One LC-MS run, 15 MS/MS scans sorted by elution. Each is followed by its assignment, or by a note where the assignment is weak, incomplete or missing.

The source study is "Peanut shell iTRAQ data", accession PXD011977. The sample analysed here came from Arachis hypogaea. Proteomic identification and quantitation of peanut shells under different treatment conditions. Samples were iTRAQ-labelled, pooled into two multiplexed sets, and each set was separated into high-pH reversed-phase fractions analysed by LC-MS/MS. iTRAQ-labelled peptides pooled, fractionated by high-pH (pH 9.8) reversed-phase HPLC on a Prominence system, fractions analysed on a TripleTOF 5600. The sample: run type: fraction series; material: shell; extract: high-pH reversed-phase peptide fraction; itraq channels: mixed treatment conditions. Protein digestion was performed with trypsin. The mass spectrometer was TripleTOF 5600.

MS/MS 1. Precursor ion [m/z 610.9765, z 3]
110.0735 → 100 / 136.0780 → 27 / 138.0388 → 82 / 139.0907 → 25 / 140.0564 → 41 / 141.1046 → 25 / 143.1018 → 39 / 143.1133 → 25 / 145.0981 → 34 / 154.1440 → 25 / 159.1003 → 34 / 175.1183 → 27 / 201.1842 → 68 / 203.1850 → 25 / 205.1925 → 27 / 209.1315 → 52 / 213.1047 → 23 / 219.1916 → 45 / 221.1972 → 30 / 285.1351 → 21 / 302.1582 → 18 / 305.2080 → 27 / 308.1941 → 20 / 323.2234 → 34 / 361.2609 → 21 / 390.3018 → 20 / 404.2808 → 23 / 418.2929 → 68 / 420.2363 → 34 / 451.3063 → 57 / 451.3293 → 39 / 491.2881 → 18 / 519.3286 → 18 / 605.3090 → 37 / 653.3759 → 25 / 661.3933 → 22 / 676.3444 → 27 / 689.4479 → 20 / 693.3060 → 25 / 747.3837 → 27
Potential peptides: no confident match

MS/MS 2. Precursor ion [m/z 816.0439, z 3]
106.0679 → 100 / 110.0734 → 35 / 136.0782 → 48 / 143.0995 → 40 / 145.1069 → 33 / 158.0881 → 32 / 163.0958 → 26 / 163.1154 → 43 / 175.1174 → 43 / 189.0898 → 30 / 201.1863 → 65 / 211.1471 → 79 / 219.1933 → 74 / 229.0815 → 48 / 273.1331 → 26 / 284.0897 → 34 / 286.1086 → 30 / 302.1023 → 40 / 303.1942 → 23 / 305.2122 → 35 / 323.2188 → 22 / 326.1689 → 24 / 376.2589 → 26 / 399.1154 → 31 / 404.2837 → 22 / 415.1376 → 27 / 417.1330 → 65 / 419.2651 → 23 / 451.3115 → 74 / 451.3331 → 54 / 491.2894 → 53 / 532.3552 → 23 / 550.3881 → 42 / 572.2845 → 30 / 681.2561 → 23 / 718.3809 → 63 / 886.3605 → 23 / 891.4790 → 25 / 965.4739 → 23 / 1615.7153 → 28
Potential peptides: none found

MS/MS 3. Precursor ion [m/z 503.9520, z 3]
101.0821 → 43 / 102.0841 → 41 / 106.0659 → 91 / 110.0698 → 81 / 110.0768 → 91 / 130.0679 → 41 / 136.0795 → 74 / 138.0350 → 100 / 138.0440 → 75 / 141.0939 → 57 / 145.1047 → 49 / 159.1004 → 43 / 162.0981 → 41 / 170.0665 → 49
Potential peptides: not identified

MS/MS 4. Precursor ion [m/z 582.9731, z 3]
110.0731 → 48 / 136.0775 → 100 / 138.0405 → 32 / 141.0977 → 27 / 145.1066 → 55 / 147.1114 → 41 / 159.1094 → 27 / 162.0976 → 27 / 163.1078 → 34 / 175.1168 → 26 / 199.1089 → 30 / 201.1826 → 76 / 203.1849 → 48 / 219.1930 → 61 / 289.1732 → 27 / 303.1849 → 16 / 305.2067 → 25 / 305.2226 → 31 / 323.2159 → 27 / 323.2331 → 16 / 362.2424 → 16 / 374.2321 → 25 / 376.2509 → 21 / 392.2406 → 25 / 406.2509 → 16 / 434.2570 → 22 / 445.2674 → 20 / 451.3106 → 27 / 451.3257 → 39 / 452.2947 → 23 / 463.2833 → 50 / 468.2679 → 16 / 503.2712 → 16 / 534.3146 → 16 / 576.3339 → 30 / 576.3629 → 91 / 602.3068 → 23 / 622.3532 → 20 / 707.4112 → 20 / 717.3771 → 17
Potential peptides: no peptide assigned

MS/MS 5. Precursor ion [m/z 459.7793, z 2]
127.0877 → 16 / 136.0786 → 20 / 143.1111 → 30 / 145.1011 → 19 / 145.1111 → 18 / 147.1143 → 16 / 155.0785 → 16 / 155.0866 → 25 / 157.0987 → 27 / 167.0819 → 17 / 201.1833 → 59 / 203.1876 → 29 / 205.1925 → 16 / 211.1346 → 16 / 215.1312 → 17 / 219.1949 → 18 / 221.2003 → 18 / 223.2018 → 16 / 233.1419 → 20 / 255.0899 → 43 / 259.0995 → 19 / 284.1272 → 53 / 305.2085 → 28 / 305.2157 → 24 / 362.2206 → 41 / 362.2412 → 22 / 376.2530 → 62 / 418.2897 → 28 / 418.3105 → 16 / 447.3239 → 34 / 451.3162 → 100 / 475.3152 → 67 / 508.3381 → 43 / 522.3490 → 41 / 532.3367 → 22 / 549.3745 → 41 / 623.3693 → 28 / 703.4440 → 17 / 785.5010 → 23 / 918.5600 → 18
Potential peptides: no reliable match

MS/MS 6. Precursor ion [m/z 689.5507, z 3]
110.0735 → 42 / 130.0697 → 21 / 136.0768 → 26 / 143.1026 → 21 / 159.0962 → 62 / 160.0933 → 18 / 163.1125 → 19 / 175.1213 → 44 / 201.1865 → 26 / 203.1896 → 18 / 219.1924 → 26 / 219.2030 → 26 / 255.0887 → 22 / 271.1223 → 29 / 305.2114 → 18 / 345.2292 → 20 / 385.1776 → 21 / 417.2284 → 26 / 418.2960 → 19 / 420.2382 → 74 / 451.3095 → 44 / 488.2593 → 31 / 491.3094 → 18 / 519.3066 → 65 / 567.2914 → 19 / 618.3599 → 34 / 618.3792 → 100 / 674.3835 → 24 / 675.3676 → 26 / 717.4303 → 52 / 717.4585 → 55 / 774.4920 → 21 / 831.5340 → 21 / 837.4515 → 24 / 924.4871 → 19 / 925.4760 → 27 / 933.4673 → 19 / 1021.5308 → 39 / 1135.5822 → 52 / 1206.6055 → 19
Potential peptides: unassigned

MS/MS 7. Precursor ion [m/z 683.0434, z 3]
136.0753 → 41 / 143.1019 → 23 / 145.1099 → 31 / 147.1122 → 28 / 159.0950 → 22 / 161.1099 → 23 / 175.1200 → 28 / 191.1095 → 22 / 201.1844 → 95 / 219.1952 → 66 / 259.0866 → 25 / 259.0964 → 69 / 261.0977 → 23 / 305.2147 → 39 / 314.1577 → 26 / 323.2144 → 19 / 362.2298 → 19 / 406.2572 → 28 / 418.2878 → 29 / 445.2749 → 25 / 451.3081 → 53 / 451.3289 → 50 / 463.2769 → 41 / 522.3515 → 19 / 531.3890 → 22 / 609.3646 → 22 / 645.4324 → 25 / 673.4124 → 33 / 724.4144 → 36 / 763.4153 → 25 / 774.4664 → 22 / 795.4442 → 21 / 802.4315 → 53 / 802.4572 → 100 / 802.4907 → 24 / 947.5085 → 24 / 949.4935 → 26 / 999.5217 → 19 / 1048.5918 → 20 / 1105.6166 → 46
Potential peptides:
1. [+304.2054]-TGPLEFVGFADSAK[+304.2054] (prob. 0.99)
Elemental formula: C80[13C]14H147N21[15N]2O27
Bonds covered: 10 of 13
Stretches of unproven order: P3-L4, F6-V7, D11-S12
Peak labels: b1 406.2572 | b2-H2O 445.2749 | y1 451.3081 | b2 463.2769 | y2 522.3515 | b4 673.4124 | y4 724.4144 | y5 795.4442 | b5 802.4572 | y7 999.5217 | b7 1048.5918 | b8 1105.6166

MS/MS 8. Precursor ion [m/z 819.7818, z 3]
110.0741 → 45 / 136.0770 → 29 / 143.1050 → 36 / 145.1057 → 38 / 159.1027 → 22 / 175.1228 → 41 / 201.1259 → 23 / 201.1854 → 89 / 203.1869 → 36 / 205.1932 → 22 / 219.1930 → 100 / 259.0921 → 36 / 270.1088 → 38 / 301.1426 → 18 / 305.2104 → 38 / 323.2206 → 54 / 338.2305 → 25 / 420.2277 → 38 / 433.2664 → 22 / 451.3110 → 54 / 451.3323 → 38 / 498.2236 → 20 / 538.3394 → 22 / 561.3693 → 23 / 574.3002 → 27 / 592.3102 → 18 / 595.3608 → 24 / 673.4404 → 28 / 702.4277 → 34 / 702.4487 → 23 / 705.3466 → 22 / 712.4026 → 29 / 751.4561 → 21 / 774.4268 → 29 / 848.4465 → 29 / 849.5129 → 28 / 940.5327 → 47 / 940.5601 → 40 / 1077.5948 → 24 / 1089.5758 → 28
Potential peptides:
1. [+304.2054]-QGVLFIDQQLALDSSSK[+304.2054] (prob. 0.50)
2. [+304.2054]-QDLYPRC[+57.0215]SK[+304.2054]YSK[+304.2054] (prob. 0.05)
3. another sequence or form (prob. 0.45)
More than one sequence is compatible with the scan.
Peak labels for the first candidate: whole tag 305.2104 | b1 433.2664 | y1 451.3110 | y2 538.3394 | a3 561.3693 | b4 702.4487 | y4 712.4026 | b5 849.5129 | y6 940.5327

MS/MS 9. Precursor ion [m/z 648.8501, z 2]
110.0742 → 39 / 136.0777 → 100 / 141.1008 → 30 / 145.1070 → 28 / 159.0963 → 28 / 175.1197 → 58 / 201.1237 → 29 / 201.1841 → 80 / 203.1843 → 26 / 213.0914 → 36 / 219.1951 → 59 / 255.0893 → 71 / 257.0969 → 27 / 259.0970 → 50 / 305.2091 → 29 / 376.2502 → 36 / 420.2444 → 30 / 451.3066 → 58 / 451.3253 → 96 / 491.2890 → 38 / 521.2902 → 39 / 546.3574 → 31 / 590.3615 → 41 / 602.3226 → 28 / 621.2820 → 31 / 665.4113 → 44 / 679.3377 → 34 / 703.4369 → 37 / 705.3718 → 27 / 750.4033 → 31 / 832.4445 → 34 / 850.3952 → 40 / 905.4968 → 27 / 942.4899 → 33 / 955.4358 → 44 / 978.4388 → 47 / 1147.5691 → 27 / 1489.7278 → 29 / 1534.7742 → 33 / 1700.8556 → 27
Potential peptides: no confident match

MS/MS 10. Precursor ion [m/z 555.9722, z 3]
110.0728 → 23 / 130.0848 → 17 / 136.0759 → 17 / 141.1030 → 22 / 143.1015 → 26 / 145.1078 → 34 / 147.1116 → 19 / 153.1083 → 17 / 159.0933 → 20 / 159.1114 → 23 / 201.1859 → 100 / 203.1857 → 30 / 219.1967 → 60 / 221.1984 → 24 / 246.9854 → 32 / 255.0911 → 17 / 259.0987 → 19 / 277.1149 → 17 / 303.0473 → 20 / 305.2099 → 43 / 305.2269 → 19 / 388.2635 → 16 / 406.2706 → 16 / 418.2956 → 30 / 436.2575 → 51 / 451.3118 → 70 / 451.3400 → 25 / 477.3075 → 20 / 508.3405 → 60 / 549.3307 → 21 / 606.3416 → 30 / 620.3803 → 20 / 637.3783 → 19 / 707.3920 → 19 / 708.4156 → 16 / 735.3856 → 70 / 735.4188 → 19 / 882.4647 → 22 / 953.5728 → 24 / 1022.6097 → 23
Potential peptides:
1. [+304.2054]-MLGEFFEGK[+304.2054] (prob. 0.90)
Elemental formula: C63[13C]14H120N16[15N]2O20S
Bonds covered: 7 of 8
Stretches of unproven order: G3-E4
Peak labels: whole tag 305.2099 | b1 436.2575 | y1 451.3118 | y2 508.3405 | b2 549.3307 | y3 637.3783 | b4 735.3856 | b5 882.4647

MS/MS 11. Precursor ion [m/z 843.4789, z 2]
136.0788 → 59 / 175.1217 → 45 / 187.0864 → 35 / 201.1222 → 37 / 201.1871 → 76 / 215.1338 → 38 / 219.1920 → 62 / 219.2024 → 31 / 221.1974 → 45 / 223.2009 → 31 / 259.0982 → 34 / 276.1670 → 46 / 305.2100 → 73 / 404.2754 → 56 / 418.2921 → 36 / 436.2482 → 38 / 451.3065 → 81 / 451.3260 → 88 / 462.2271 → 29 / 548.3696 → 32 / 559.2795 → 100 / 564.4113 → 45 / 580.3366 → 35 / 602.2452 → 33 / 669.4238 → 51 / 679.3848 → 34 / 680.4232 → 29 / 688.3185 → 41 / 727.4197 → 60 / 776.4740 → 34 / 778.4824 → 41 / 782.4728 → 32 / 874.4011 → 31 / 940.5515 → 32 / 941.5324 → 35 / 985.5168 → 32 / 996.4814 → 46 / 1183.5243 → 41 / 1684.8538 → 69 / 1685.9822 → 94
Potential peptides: no reliable match

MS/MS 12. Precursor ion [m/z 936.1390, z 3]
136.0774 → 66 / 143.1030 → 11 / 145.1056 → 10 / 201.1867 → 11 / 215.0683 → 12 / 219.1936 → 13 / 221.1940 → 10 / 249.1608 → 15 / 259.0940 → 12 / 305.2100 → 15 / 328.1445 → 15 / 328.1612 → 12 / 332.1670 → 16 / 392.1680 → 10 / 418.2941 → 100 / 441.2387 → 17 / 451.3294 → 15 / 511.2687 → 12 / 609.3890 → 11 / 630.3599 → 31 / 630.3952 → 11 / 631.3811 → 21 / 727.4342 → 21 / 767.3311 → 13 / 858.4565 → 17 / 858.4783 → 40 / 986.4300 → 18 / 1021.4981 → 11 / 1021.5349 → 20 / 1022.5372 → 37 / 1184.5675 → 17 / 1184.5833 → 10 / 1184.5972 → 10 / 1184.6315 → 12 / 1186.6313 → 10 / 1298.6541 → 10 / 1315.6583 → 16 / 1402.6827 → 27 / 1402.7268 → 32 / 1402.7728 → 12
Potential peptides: unidentified

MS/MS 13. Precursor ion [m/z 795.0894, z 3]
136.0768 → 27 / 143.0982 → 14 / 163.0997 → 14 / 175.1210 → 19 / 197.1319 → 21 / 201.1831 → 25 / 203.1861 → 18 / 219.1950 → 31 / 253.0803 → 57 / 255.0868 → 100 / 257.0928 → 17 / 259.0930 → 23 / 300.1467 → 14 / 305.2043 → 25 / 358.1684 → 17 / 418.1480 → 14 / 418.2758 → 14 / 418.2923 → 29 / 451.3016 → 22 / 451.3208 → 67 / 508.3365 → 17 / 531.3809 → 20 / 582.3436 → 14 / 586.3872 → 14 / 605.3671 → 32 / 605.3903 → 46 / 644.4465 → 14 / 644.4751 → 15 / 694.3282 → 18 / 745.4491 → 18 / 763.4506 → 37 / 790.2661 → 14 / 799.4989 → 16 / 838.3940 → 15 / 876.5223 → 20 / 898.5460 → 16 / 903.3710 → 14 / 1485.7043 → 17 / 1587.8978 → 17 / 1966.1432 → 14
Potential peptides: unknown

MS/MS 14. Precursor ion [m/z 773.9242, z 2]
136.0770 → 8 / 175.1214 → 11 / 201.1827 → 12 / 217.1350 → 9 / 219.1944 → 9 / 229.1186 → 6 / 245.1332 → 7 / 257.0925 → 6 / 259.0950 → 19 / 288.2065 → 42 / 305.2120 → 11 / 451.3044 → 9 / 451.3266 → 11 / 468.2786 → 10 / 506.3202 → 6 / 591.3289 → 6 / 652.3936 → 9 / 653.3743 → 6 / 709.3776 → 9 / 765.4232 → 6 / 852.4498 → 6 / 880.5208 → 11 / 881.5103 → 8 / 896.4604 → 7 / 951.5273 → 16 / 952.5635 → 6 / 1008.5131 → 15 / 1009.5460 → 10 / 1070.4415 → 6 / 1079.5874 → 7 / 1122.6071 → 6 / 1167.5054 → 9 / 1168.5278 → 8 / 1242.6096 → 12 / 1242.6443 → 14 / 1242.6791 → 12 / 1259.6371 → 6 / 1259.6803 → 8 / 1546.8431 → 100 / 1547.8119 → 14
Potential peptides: unknown

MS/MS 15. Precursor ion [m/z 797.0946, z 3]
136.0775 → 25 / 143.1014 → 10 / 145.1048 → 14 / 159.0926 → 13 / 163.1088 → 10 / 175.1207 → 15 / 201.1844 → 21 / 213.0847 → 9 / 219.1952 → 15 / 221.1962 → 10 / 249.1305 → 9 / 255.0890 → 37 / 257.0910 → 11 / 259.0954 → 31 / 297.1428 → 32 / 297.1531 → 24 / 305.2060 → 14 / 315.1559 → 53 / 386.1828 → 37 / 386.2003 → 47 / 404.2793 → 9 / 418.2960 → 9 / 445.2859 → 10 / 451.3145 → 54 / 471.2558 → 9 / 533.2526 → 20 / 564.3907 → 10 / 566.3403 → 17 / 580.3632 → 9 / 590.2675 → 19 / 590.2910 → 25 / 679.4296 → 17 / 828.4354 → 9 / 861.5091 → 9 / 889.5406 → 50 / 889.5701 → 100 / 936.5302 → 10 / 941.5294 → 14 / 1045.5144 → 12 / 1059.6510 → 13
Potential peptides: unidentified